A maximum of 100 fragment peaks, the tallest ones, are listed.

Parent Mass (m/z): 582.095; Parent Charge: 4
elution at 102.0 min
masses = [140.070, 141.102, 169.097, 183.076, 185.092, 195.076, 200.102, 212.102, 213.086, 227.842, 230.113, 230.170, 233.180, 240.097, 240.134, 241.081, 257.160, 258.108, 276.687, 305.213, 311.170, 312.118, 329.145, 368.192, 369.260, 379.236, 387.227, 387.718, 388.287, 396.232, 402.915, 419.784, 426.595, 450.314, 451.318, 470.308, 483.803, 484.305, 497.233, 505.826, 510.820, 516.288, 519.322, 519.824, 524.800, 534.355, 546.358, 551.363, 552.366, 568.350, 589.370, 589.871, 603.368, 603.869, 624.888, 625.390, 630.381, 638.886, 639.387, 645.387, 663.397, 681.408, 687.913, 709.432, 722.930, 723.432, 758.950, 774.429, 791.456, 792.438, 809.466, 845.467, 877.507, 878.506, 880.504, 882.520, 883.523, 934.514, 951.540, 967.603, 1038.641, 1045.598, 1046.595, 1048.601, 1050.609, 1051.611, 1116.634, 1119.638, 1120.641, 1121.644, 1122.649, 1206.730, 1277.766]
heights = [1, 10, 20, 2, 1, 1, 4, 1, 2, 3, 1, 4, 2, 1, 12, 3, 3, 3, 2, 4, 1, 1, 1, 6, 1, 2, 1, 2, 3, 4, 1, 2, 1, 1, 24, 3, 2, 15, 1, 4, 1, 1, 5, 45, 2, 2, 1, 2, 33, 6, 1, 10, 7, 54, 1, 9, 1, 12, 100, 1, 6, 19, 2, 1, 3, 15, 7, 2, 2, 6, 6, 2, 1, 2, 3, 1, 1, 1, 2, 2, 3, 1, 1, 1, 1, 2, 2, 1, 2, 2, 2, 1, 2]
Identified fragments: y1 +K(+304.21) at 451.318, y2 +T at 552.366, y2²⁺ at 276.687, y3 +E at 681.408, y4 +Q at 809.466, y5 +A at 880.504, y6 +A at 951.540, y7 +P at 1048.601, y7²⁺ at 524.800, y8 +A at 1119.638, b1²⁺ +(+304.21)-K(+304.21) at 369.260, b2²⁺ +T at 419.784, b3 +E at 967.603, b3²⁺ at 484.305, b4 +A at 1038.641, b4²⁺ at 519.824, b5²⁺ +P at 568.350, b6 +A at 1206.730, b6²⁺ at 603.869, b7 +A at 1277.766, b7²⁺ at 639.387, b8²⁺ +P at 687.913, b9²⁺ +A at 723.432, b10²⁺ +A at 758.950, y2-H2O at 534.355, y3-H2O at 663.397, y4-H2O at 791.456, y4-NH3 at 792.438, y4-H2O²⁺ at 396.232, y6-NH3 at 934.514, y7-NH3²⁺ at 516.288, b4-H2O²⁺ at 510.820, b7-H2O²⁺ at 630.381, int. AP-CO at 141.102, int. AP at 169.097, int. AQ at 200.102, int. QE-CO at 230.113, int. QE-H2O at 240.097, int. APA at 240.134, int. QE at 258.108, int. APAA at 311.170, int. AQE at 329.145, int. PAAQ at 368.192, int. PAAQE at 497.233, intact tag at 305.213
Suggested sequence: (+304.21)-K(+304.21)TEAPAAPAAQETK(+304.21)
Estimated confidence: 99%
Modified residues: a TMTpro tag on the N-terminus, a TMTpro tag on K1 and a TMTpro tag on K14
Chemical formula: C84[13C]21H176N20[15N]6O31
Monoisotopic mass: 2324.3521 Da
Intensity explained: 78%
Cleavages seen: 13 of 13
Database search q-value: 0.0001
From protein: Brain acid soluble protein 1 (BASP1, P80723)
Species: Homo sapiens
Measured neutral mass: 2324.351 Da
Residues the ladder does not order: none

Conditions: Origin (species): Homo sapiens. Conditions of this sample: method: TMTpro 18-plex, Orbitrap HCD MS2. Digestion of the proteins employed trypsin. Ion dissociation was performed by HCD.